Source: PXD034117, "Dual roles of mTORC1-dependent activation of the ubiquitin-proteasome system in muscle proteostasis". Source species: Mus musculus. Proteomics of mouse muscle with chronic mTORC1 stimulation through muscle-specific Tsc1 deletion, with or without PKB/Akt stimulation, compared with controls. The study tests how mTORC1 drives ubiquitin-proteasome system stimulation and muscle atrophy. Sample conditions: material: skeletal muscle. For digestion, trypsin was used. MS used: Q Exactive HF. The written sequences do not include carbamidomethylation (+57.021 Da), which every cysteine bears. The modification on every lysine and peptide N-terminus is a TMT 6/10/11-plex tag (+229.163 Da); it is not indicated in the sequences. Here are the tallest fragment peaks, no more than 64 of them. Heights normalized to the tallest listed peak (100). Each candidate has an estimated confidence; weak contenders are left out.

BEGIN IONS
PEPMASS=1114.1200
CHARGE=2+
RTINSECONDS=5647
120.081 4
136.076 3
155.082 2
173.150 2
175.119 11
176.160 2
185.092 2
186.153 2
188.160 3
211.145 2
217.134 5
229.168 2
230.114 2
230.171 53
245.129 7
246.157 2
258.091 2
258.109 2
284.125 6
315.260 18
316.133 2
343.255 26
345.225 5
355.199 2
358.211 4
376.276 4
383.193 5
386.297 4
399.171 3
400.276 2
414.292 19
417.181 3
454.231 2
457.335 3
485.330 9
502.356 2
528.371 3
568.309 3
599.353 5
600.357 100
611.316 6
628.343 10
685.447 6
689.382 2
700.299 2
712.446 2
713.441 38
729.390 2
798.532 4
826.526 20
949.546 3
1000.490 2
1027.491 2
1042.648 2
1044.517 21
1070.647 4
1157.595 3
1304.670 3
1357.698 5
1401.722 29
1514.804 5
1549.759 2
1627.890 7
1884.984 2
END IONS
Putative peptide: LAADLLPFIPSMTPGEVAR [fairly high, 90%]
Mods: only the fixed ones
Molecular formula: C99[13C]4H168N23[15N]O28S
Monoisotopic mass: 2226.2285 Da
Share of listed intensity explained: 88%
From protein: FAST kinase domain-containing protein 4 (Tbrg4, Q91YM4)
Location: 314-332
Marked peaks:
ion	m/z
y1+	175.119
y2+	246.157
y3+	345.225
y6+	628.343
y7+	729.390
y10+	1044.517
y11+	1157.595
y12+	1304.670
y13+	1401.722
y14+	1514.804
y15+	1627.890
y18+	1884.984
b1+	343.255
b2+	414.292
b3+	485.330
b4+	600.357
b5+	713.441
b6+	826.526
b8+	1070.647
y6-NH3+	611.316
y10-NH3+	1027.491
a1+	315.260
a2+	386.297
a3+	457.335
a5+	685.447
a6+	798.532
a8+	1042.648
int. PG	155.082
int. PS	185.092
int. LP	211.145
int. PF-CO	217.134
int. PF	245.129
int. AAD	258.109
int. PGE	284.125
int. PSM	316.133
int. LPF	358.211
int. PGEV	383.193
int. PSMT	417.181
int. PGEVA	454.231
imm. F	120.081
intact tag	230.171